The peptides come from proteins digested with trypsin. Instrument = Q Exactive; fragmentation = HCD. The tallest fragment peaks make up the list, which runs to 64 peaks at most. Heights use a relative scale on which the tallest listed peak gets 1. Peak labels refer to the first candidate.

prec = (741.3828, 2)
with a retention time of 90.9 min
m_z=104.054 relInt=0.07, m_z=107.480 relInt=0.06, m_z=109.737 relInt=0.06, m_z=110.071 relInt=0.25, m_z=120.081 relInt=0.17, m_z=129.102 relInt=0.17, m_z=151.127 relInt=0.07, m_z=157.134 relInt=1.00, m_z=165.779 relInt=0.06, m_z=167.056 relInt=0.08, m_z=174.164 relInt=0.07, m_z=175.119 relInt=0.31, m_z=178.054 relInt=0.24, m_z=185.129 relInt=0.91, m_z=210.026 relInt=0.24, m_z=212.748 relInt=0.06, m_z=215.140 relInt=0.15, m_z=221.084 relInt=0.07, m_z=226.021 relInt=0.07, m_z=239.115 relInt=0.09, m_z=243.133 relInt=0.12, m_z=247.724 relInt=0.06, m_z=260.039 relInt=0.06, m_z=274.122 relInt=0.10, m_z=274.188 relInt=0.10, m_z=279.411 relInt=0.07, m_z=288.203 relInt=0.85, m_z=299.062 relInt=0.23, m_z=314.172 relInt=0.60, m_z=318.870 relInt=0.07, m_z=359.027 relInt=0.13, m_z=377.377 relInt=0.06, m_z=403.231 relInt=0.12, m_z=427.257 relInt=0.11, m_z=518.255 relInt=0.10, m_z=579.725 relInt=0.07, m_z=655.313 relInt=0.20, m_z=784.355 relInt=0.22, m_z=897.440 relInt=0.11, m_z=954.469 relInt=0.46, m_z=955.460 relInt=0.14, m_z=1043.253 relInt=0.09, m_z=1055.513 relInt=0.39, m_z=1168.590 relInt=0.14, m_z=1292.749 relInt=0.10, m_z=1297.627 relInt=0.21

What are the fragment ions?
  157.13 a2
  185.13 b2
  288.20 y2
  314.17 b3
  954.47 y8
  1055.51 y9
  175.12 y1
  110.07 imm(H)
  784.36 y6
  1297.63 y11
  655.31 y5
  215.14 internal LT
  1168.59 y10
  403.23 y3
  243.13 internal IE
  427.26 b4
  897.44 y7
  518.26 y4

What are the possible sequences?
1. AIELTGIEHDDLR, 0.99

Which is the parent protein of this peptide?
Uncharacterized protein (LtaPh_0202800, A0A640K837, Leishmania tarentolae), residues 1045 to 1057.

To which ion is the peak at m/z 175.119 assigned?
Ion: y1. m/z: 175.119. Corresponds to the last residue (R), charge 1+.

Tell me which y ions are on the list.
y1, y2, y3, y4, y5, y6, y7, y8, y9, y10 and y11.